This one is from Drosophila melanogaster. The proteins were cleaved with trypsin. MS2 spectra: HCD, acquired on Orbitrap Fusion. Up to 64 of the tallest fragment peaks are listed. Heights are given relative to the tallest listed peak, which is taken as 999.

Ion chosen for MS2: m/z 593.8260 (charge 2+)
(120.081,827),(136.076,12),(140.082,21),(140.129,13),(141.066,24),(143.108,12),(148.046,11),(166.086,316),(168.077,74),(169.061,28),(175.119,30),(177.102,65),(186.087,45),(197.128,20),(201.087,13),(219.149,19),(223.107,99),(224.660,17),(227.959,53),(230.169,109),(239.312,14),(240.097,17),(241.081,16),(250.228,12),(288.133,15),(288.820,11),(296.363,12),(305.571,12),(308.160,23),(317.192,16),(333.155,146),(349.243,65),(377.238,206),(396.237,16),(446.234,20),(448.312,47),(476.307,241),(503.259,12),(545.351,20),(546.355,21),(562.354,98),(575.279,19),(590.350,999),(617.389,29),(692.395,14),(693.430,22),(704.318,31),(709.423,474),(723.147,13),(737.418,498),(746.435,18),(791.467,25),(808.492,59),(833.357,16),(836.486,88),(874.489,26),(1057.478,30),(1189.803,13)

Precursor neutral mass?
1185.637 Da, i.e. (m/z − 1.00728) × 2.

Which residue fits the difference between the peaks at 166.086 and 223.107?
Taking the difference yields 57.021, in agreement with glycine (G), residue mass 57.021.

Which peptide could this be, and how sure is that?
[+229.1629]-FVNFVQGF
Estimated confidence: secure, 99%
Close rivals: none

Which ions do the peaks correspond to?
590.35,b3
120.08,imm F
737.42,b4
709.42,a4
166.09,y1
476.31,b2
377.24,b1
333.16,y3-H2O
230.17,tag ion
223.11,y2
562.35,a3
836.49,b5
349.24,a1
808.49,a5
448.31,a2
186.09,internal QG

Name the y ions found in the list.
y1 and y2.